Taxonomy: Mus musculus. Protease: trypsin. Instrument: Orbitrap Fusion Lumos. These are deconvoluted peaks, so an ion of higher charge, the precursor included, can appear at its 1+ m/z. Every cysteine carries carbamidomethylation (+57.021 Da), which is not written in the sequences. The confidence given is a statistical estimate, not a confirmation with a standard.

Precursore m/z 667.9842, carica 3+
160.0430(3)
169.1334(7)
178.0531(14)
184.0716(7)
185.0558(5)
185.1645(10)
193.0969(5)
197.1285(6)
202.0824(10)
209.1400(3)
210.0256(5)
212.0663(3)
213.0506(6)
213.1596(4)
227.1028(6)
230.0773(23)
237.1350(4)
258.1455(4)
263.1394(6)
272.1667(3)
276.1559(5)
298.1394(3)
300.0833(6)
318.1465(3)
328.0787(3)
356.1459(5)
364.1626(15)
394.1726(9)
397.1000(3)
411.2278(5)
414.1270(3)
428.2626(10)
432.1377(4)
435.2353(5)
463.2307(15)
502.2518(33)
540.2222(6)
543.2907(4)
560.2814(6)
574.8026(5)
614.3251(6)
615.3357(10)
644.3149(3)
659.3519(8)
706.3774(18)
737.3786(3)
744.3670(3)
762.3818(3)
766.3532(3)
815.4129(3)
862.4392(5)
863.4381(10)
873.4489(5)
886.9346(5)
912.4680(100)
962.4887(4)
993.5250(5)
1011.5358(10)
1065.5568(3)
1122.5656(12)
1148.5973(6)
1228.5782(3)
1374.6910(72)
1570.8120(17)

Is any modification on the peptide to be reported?
No, nothing to report.

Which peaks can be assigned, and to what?
276.1559 y_2 +EK; 502.2518 y_4 +PE; 615.3357 y_5 +L; 815.4129 y_7 +AE; 912.4680 y_8 +P; 1011.5358 y_9 +V; 1148.5973 y_10 +H; 574.8026 y_10(2+); 1374.6910 y_12 +PE; 737.3786 y_13(2+) +V; 1570.8120 y_14 +P; 886.9346 y_16(2+) +SD; 230.0773 b_2 +ND; 432.1377 b_4 +SD; 258.1455 y_2-H2O; 993.5250 y_9-H2O; 212.0663 b_2-H2O; 213.0506 b_2-NH3; 300.0833 b_3-NH3; 414.1270 b_4-H2O; 202.0824 a_2; 169.1334 int(PV-CO); 197.1285 int(PV); 209.1400 int(HV-CO); 227.1028 int(PE); 237.1350 int(HV); 298.1394 int(PAE); 356.1459 int(PEE); 364.1626 int(PEH); 463.2307 int(VPEH); 560.2814 int(PVPEH); 659.3519 int(PVPEHV)

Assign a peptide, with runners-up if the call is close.
NDSDPVPEHVPAELPEEK
Conf.: near certain

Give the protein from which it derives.
U3 small nucleolar RNA-associated protein 15 homolog (Utp15, Q8C7V3), residues 497 to 514.